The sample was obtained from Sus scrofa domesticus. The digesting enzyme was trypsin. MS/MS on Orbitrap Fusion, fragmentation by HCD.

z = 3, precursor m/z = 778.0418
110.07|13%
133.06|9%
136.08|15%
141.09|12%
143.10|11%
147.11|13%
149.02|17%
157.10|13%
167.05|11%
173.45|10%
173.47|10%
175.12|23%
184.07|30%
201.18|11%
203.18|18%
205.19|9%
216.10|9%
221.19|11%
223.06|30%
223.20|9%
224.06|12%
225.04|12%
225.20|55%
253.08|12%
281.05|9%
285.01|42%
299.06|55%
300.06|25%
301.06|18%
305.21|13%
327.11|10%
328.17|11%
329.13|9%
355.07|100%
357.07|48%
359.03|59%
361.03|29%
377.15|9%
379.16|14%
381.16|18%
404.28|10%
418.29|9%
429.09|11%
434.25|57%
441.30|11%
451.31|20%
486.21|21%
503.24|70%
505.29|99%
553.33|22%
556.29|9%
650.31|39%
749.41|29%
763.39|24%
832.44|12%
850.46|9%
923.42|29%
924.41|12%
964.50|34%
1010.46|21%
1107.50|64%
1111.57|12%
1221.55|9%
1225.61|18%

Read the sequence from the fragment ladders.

Neutral mass 2331.104 Da (precursor m/z 778.0418, 3+).

y ions: C-terminus first, starting mass water plus a proton (19.018):
y1 175.12: +156.10 = R
y? 503.24: +328.12 = an unassigned stretch
y? 650.31: +147.07 = F
y? 763.39: +113.08 = L/I
y? 923.42: +160.03 = C(+57.02)
y? 1010.46: +87.04 = S
y? 1107.50: +97.04 = P
y? 1221.55: +114.05 = N
From the last y ion up to MH+: 1110.56 = an unassigned stretch

We read the b series from the N-terminus, starting from a proton (1.007):
b1 434.25: +433.24 = E with the terminal +304.21
b2 505.29: +71.04 = A
b4 749.41: +244.12 = a gap that may be F + P, or L/I + M (this step gives no order)
b5 850.46: +101.05 = T
b6 964.50: +114.04 = N
b7 1111.57: +147.07 = F
b8 1225.61: +114.04 = N

Sequence with mass gaps: (itraq8)-EA(244.12 Da)TNFNPSC(cam)LF(328.12 Da)R. I and L are not distinguished.

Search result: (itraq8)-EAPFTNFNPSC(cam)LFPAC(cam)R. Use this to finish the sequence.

- PF: calculated 244.121, observed 244.12
- PAC(cam): calculated 328.121, observed 328.12
Peptide mass: 2331.108 Da (calculated).

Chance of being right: 99%
Explained peaks: [(505.29, "b2"), (503.24, "y4"), (1107.50, "y9"), (434.25, "b1"), (650.31, "y5"), (964.50, "b6"), (749.41, "b4"), (923.42, "y7"), (763.39, "y6"), (175.12, "y1"), (1010.46, "y8"), (486.21, "y4-NH3"), (1225.61, "b8"), (832.44, "b5-H2O"), (1111.57, "b7"), (850.46, "b5"), (329.13, "int(PAC(cam))"), (1221.55, "y10")]